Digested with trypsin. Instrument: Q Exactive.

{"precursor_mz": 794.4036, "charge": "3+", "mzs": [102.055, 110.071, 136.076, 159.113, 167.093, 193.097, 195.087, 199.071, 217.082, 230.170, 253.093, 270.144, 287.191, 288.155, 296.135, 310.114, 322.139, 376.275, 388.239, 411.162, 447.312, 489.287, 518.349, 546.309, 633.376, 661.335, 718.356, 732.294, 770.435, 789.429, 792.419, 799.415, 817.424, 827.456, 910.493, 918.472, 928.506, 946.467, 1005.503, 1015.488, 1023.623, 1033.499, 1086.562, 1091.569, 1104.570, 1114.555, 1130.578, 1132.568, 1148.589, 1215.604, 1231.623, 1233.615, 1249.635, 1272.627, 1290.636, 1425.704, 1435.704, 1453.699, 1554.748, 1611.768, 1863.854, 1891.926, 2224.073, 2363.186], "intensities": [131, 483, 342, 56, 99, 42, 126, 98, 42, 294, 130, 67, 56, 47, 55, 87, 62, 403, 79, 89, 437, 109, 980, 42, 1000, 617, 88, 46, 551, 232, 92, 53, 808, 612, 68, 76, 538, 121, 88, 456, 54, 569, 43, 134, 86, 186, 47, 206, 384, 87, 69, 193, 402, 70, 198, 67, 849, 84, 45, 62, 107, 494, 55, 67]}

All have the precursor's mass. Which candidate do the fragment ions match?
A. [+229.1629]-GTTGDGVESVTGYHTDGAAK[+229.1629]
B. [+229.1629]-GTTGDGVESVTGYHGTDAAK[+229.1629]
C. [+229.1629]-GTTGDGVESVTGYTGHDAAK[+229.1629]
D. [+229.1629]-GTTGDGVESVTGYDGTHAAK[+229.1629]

[+229.1629]-GTTGDGVESVTGYTGHDAAK[+229.1629], candidate C. Matched fragment ions of the b and y series: 21 for A, 22 for B, 26 for C and 21 for D.

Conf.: confident
Fragment assignments:
y4 633.376
y3 518.349
b7 817.424
b5 661.335
y6 827.456
b9 1033.499
y5 770.435
y7 928.506
imm(H) 110.071
b9-H2O 1015.488
y2 447.312
y1 376.275
y10 1249.635
y9 1148.589
imm(Y) 136.076
tag ion 230.170
a7 789.429
b10 1132.568
b12 1290.636
b11 1233.615
b10-H2O 1114.555
y8 1091.569
imm(E) 102.055
int. HD 253.093
int. GH 195.087
b8 946.467
b3 489.287
b17 1863.854
int. GH-CO 167.093
int. ES-H2O 199.071
int. TGHD 411.162
b6 718.356
a9 1005.503
int. GHD 310.114
b11-H2O 1215.604
a10 1104.570
b13 1453.699
b2 388.239
a8 918.472
b12-H2O 1272.627
y10-H2O 1231.623
y7-H2O 910.493
int. SVT-H2O 270.144
a13 1425.704
b15 1611.768
int. TGY 322.139
b1 287.191
int. TGH 296.135
b7-H2O 799.415
int. SVT 288.155
y9-H2O 1130.578
b14 1554.748
int. ES 217.082
b4 546.309